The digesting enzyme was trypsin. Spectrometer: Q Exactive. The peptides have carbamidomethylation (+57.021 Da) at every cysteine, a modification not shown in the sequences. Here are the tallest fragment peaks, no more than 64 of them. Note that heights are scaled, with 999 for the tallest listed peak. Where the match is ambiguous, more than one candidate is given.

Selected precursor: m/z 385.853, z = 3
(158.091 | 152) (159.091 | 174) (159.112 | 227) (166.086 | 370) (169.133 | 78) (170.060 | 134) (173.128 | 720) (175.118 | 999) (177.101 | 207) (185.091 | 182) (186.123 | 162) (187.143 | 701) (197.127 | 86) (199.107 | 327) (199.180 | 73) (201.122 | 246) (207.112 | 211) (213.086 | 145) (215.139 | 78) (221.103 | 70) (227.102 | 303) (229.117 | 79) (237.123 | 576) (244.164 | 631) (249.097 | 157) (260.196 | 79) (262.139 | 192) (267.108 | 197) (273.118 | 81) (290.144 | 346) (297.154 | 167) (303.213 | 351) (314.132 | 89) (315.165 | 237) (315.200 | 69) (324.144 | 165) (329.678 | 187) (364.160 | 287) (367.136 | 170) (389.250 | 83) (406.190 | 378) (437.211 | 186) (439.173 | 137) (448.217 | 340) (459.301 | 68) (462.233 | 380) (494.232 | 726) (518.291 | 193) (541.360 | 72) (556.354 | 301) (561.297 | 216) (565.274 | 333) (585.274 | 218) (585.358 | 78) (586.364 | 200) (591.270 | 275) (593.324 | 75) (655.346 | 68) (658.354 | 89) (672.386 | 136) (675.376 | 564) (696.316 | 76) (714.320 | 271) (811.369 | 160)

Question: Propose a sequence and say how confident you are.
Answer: KGEFEAGFDR, 0.99

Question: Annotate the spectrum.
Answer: {"y1+": 175.12, "y2+": 290.14, "y3+": 437.21, "y4+": 494.23, "y5+": 565.27, "y8+++": 324.14, "b2+": 186.12, "b3+": 315.17, "b4+": 462.23, "b5+": 591.27, "y1-NH3+": 158.09, "y2-NH3+": 273.12, "b3-H2O+": 297.15}